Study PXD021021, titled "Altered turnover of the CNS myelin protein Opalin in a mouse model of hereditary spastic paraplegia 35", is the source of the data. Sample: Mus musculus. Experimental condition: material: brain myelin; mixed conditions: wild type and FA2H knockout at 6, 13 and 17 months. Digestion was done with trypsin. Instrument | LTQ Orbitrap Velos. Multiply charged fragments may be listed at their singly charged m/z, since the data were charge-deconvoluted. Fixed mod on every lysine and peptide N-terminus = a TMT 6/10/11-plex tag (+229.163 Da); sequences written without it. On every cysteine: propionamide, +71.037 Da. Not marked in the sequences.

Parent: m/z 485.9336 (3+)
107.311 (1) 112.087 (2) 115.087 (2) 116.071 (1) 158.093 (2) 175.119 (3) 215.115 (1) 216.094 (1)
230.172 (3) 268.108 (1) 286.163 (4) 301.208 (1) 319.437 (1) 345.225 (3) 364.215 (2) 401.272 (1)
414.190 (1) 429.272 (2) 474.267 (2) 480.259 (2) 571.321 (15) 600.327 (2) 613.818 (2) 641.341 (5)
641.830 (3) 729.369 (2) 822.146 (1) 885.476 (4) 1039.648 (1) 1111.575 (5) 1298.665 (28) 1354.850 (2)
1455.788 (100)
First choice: AQGNERPELGR, 99%
Mods: only the fixed ones | Chemical formula: C57[13C]4H103N20[15N]O20 | Calculated mass: 1454.7793 Da | Bond coverage: 8 of 10
Marked peaks: [(1455.788, "parent+"), (571.321, "y5+"), (1111.575, "b8+"), (641.341, "b10++"), (885.476, "b6+"), (286.163, "y5++"), (175.119, "y1+"), (345.225, "y3+"), (230.172, "tag ion"), (158.093, "y1-NH3+"), (729.369, "b5+"), (600.327, "b4+"), (112.087, "imm. R-NH3"), (480.259, "parent-NH3+++"), (364.215, "y6++"), (474.267, "y4+"), (429.272, "b2+"), (401.272, "a2+"), (301.208, "b1+"), (215.115, "y2-NH3+")]